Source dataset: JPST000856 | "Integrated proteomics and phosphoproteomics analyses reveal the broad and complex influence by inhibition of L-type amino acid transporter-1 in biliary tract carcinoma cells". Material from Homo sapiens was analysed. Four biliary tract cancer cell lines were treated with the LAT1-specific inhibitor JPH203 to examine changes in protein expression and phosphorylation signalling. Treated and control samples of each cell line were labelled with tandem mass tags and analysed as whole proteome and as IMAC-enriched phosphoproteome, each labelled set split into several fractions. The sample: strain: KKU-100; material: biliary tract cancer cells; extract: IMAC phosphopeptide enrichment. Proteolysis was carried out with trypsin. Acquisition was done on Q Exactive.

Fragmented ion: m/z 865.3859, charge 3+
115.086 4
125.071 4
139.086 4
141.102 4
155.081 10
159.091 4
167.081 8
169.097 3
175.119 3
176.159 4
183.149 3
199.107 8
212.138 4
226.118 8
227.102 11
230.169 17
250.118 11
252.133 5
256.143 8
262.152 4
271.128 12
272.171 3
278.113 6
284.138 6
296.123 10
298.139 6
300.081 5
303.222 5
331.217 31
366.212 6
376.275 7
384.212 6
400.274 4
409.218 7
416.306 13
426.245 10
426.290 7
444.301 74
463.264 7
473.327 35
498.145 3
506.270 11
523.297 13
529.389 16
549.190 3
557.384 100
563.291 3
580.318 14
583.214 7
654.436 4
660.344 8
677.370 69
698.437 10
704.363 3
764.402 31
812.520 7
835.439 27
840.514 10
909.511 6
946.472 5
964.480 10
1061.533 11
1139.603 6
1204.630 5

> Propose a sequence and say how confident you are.
(+229.16)-TLLPWDS(+79.97)DES(+79.97)PEASPGPPGPR, 0.99

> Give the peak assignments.
ion	m/z
PG internal	155.081
imm. W	159.091
y1	175.119
PE-CO internal	199.107
PE internal	227.102
whole tag	230.169
PGP internal	252.133
PW-CO internal	256.143
y5^2+	262.152
y2	272.171
PW internal	284.138
PEA internal	298.139
a1	303.222
b1	331.217
y4-NH3	409.218
a2	416.306
y4	426.245
b2-H2O	426.290
b2	444.301
y5-NH3	506.270
y5	523.297
a3	529.389
b3	557.384
y6-NH3	563.291
y6	580.318
b4	654.436
y7-NH3	660.344
y7	677.370
y8	764.402
a5	812.520
y9	835.439
b5	840.514
y10-H2O	946.472
y10	964.480
y11	1061.533

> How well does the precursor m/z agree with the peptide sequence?
The m/z should be 865.3853 in theory, so the error is +0.7 ppm.